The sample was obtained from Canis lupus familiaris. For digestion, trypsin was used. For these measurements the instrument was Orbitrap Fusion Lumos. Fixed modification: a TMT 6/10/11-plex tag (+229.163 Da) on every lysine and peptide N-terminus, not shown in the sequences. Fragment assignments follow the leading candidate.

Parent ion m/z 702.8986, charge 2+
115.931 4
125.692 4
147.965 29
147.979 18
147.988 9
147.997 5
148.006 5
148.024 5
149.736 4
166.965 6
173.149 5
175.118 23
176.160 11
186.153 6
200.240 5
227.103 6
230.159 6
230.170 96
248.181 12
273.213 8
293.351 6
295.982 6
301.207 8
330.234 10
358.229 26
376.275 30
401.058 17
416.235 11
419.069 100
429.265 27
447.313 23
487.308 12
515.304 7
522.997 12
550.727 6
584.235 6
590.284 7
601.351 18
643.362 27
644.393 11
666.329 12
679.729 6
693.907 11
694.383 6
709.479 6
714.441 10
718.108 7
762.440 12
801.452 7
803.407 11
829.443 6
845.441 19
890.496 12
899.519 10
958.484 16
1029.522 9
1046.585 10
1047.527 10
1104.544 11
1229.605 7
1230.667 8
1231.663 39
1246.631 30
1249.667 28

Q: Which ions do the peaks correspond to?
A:
376.275  y1
447.313  y2
762.440  y4
890.496  y5
1046.585  y7
416.235  b2
515.304  b3
643.362  b4
829.443  b5
958.484  b6
1029.522  b7
487.308  a3
801.452  a5
694.383  precursor-NH3²⁺
230.170  intact tag

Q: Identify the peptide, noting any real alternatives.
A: EGVQWEAK
Confidence in the match: firm
Competing matches: none